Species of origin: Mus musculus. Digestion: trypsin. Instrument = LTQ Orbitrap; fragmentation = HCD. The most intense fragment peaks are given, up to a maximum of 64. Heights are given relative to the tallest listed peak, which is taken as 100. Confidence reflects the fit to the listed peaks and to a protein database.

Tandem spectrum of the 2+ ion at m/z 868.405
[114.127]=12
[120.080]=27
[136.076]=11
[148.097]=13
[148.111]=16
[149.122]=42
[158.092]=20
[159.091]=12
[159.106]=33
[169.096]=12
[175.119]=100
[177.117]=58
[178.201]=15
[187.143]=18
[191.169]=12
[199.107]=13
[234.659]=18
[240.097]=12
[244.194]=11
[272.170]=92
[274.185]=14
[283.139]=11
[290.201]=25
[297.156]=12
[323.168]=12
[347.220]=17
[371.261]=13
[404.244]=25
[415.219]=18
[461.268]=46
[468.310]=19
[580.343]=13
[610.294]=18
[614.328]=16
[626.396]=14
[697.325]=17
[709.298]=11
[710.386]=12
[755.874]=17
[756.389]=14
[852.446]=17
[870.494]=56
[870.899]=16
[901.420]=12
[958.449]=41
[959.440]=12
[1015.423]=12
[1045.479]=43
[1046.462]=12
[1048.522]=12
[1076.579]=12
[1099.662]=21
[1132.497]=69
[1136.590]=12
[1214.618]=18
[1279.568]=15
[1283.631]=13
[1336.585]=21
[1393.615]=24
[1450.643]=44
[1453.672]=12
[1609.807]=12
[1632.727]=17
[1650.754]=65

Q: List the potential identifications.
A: (+28.03)-GSLGGGFSSGGFSGGSFSR - probable

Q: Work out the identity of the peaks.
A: [(120.080, "immonium F"), (158.092, "y1-NH3"), (175.119, "y1"), (610.294, "y6"), (697.325, "y7"), (901.420, "y9"), (958.449, "y10"), (1045.479, "y11"), (1132.497, "y12"), (1279.568, "y13"), (1336.585, "y14"), (1393.615, "y15"), (1450.643, "y16"), (1632.727, "y18-H2O"), (1650.754, "y18")]